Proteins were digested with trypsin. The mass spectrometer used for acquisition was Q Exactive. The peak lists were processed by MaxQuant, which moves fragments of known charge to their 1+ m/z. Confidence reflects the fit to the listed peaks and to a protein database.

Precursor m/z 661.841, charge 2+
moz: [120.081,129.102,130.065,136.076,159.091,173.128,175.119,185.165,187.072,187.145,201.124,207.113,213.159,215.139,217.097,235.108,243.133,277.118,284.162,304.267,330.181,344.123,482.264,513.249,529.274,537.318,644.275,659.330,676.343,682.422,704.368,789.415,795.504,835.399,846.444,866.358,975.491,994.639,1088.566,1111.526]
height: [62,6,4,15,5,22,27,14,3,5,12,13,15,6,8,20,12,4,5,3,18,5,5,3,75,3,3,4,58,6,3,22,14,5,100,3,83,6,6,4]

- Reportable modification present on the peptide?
  The answer is no.

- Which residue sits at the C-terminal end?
  The residue is arginine (R).

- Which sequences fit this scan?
  FSLEGLFPQER
How sure: confident

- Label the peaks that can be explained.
    120.081 imm(F)
  173.128 int. SL-CO
  175.119 y1
  187.072 int. EG
  201.124 int. SL
  207.113 a2
  215.139 int. LE-CO
  217.097 b2-H2O
  235.108 b2
  243.133 int. LE
  330.181 b3-H2O
  529.274 y4
  676.343 y5
  789.415 y6
  846.444 y7
  975.491 y8
  1088.566 y9

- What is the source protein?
  Inactive metacaspase-4 (MCA4, Q8T8E5), residues 340 to 350.